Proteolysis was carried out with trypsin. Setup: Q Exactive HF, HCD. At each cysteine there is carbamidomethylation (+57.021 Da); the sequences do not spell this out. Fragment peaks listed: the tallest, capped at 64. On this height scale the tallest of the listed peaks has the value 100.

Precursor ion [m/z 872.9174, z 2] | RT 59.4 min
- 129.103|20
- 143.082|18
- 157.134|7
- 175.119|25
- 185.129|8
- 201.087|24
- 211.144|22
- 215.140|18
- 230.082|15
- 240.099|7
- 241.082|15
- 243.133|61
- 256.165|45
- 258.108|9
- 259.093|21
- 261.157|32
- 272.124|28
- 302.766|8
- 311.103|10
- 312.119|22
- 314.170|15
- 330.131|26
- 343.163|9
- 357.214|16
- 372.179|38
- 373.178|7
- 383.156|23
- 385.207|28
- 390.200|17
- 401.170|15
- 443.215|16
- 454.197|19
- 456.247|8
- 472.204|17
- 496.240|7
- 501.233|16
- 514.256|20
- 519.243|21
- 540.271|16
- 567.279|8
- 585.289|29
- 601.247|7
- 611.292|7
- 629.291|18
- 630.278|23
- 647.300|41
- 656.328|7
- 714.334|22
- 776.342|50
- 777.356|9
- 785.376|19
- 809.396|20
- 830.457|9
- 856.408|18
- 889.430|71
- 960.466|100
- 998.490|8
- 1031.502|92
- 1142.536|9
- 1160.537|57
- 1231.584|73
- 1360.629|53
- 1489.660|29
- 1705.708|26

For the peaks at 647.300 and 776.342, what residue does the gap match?
The gap comes to 129.042. The residue that fits is glutamate (E), residue mass 129.043.

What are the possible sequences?
AALEEAEAALEQEENK
Chance of being right: 99%
Alternatives: none

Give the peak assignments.
  129.10 y1-H2O
  143.08 b2
  157.13 int. AL-CO
  185.13 int. AL
  201.09 int. EA
  215.14 int. LE-CO
  240.10 int. EQ-H2O
  241.08 int. EE-H2O
  243.13 int. LE
  256.17 b3
  258.11 int. EQ
  259.09 int. EE
  261.16 y2
  272.12 int. AEA
  312.12 int. EEA-H2O
  314.17 int. ALE
  330.13 int. EEA
  343.16 int. AEAA
  357.21 a4
  372.18 int. LEE
  373.18 y3-NH3
  385.21 b4
  390.20 y3
  401.17 int. EAEA
  443.22 int. ALEE
  496.24 b5-H2O
  501.23 y4-H2O
  514.26 b5
  519.24 y4
  567.28 b6-H2O
  585.29 b6
  629.29 y5-H2O
  630.28 y5-NH3
  647.30 y5
  714.33 b7
  776.34 y6
  785.38 b8
  856.41 b9
  889.43 y7
  960.47 y8
  1031.50 y9
  1142.54 y10-H2O
  1160.54 y10
  1231.58 y11
  1360.63 y12
  1489.66 y13

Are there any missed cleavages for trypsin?
No missed cleavages.

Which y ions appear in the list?
y2, y3, y4, y5, y6, y7, y8, y9, y10, y11, y12 and y13.

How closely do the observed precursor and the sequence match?
The calculated m/z is 872.9154, so the error is +2.3 ppm.